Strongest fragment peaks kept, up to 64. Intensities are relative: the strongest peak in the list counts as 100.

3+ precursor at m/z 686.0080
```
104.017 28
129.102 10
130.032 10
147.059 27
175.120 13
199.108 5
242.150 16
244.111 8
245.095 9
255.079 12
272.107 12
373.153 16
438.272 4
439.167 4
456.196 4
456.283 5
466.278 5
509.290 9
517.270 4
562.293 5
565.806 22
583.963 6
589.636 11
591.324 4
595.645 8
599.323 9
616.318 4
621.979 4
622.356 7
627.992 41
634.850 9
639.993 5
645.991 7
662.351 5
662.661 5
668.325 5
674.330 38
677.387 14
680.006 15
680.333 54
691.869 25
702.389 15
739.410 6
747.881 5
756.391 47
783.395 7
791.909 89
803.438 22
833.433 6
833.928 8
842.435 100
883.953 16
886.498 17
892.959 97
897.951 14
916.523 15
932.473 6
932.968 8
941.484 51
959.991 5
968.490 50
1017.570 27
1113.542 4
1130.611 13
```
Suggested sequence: C(pam)PTTAENAHERLATLAMR (0.90)
Molecular formula: C84H142N28O28S2
Mass error: +1.6 ppm
Matched intensity: 61%
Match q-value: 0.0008
Observed mass: 2055.002 Da
Stretches of unproven order: H9-E10, R11-A13, T14-M17
Fragment matches: y1 (175.12), y5 (591.32), y8²⁺ (466.28), y10²⁺ (599.32), y11²⁺ (634.85), y12²⁺ (691.87), y13²⁺ (756.39), y14²⁺ (791.91), y15²⁺ (842.44), y16²⁺ (892.96), y16³⁺ (595.65), y17²⁺ (941.48), y17³⁺ (627.99), b2 (272.11), b3 (373.15), y13-NH3²⁺ (747.88), y14-NH3²⁺ (783.40), y15-H2O²⁺ (833.43), y15-NH3²⁺ (833.93), y16-H2O²⁺ (883.95), y17-H2O²⁺ (932.47), y17-NH3²⁺ (932.97), b4-H2O (456.20), a1 (147.06), a2 (244.11), p-H2O³⁺ (680.01), p-NH3³⁺ (680.33), internal-PT (199.11)

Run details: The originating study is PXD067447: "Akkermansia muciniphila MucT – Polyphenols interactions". The sample originates from Akkermansia muciniphila ATCC BAA-835. Recorded for this sample: strain: MucT (ATCC BAA-835); material: cells; medium: basal medium; treatment: vehicle control; time: 21 h. Cleaved with trypsin. The fragmentation method was HCD, and the measurements were made on Orbitrap Exploris 480.